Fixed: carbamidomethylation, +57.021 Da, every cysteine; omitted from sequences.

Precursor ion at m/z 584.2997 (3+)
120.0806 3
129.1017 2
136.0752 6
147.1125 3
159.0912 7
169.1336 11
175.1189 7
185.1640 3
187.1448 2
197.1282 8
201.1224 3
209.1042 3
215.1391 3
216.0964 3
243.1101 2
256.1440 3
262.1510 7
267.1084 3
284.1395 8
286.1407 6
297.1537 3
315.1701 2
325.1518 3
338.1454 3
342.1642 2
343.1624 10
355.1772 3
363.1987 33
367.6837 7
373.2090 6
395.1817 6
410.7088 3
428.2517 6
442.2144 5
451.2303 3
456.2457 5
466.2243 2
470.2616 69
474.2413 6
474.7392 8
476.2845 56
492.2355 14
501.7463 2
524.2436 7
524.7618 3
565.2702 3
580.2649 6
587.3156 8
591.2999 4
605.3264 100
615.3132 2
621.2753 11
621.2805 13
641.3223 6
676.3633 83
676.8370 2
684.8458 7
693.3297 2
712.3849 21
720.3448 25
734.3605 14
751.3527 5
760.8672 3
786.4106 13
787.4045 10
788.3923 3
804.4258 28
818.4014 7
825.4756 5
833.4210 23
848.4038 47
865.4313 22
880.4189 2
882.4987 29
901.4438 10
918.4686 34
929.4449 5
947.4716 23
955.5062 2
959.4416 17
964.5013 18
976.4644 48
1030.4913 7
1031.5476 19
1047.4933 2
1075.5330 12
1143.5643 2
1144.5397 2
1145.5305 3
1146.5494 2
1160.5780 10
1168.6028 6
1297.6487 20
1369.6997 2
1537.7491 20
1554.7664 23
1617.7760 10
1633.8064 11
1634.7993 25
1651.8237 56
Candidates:
* VPWAHELNQAELTSR - 0.99
PTMs: none | Formula: C77H119N23O24 | Calculated mass: 1749.8798 Da | Mass error: -1.5 ppm | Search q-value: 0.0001 | Protein match: ATP synthase mitochondrial F1 complex assembly factor 2 (LOC113493295, A0A7E5VFC0) | Measured neutral mass: 1749.877 Da | Residues the ladder does not order: none
Marked peaks:
Imm-W 159.0912
a2 169.1336
y1 175.1189
int(LT-CO) 187.1448
b2 197.1282
int(AH) 209.1042
int(LT) 215.1391
int(NQ) 243.1101
int(PW-CO) 256.1440
y2 262.1510
int(HE) 267.1084
int(PW) 284.1395
int(AHE) 338.1454
int(PWA) 355.1772
y3 363.1987
int(WAH) 395.1817
int(AHEL) 451.2303
b8 2+ 474.2413
y4 476.2845
int(PWAH) 492.2355
b10-NH3 2+ 565.2702
y5-H2O 587.3156
b5 591.2999
y5 605.3264
int(PWAHE) 621.2753
y6 676.3633
y12 2+ 684.8458
b6 720.3448
int(PWAHEL) 734.3605
y7-H2O 786.4106
y7 804.4258
b7 833.4210
y8-NH3 901.4438
y8 918.4686
b8 947.4716
y9 1031.5476
b9 1075.5330
y10-NH3 1143.5643
y10 1160.5780
y11 1297.6487
y13-NH3 1537.7491
y13 1554.7664
y14-H2O 1633.8064
y14-NH3 1634.7993
y14 1651.8237

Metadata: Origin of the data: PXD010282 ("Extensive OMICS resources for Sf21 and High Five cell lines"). The study's record names Spodoptera frugiperda and Trichoplusia ni. Recorded for this sample: strain: High Five; material: cells; extract: tryptic peptides, high pH reversed-phase prefractionated; method: MaxQuant Andromeda peak list, HCD FTMS. Enzyme: trypsin. Fragment m/z values are singly charged equivalents where a charge could be assigned, and as recorded otherwise.